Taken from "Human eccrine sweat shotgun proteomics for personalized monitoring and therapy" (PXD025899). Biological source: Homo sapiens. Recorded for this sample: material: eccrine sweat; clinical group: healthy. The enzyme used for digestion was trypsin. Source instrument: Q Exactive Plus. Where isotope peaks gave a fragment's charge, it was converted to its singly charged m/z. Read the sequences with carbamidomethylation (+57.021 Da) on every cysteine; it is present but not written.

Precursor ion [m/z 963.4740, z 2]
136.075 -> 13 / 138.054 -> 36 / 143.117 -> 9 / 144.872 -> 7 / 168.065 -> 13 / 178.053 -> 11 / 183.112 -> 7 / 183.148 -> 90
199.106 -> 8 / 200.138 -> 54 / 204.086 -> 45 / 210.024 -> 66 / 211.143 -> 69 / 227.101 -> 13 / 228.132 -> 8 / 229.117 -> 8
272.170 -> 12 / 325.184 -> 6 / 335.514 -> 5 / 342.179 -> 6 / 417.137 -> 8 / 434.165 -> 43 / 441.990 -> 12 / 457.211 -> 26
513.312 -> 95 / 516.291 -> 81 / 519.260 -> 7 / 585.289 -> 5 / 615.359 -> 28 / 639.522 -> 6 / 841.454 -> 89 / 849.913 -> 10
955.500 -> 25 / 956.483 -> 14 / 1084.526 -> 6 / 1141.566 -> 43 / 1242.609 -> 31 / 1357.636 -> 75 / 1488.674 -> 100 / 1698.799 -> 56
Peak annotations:
272.17 → y2 +PR
516.29 → y4 +PF
615.36 → y5 +V
841.45 → y7 +PE
955.50 → y8 +N
1084.53 → y9 +E
1141.57 → y10 +G
1242.61 → y11 +T
1357.64 → y12 +D
1488.67 → y13 +M
1698.80 → y15 +PI
849.91 → y15++
228.13 → b2 +NI
325.18 → b3 +P
200.14 → a2
183.15 → internal IP-CO
199.11 → internal PE-CO
211.14 → internal IP
227.10 → internal PE
229.12 → internal EV
342.18 → internal PFP
457.21 → internal PIMD
Potential peptides:
* NIPIMDTGENPEVPFPR: confident
Mods: none | Backbone bonds with an ion: 12 of 16 | From protein: V-type proton ATPase 116 kDa subunit a 1 (ATP6V0A1, Q93050) | Residues: 76-92 | Taxon: Homo sapiens | Residues the ladder does not order: N1-I2, P11-E12, P14-F15, P16-R17